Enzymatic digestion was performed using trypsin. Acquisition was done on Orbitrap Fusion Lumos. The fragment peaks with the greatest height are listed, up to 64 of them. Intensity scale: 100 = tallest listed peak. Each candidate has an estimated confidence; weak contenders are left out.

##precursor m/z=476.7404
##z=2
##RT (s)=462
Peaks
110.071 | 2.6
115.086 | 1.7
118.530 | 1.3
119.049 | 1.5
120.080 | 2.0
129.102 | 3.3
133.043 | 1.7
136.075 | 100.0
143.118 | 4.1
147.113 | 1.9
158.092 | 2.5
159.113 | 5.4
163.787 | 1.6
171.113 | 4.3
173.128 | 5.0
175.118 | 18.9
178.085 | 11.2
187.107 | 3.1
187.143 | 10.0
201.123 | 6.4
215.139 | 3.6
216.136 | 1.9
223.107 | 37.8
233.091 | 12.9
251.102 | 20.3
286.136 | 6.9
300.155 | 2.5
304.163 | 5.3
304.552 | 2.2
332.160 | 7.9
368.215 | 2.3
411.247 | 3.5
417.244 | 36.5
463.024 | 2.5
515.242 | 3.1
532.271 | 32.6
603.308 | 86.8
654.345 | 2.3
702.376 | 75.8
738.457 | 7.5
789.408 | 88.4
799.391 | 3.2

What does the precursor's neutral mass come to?
(m/z − 1.00728) × 2 = 951.466 Da.

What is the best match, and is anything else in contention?
YSVADIER
Probability: 99%

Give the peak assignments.
- 136.075: immonium Y
- 143.118: int(VA-CO)
- 158.092: y1-NH3
- 159.113: int(SV-CO)
- 171.113: int(VA)
- 175.118: y1
- 187.107: int(SV)
- 223.107: a2
- 233.091: b2-H2O
- 251.102: b2
- 300.155: int(ADI)
- 304.163: y2
- 332.160: b3-H2O
- 417.244: y3
- 515.242: y4-NH3
- 532.271: y4
- 603.308: y5
- 702.376: y6
- 789.408: y7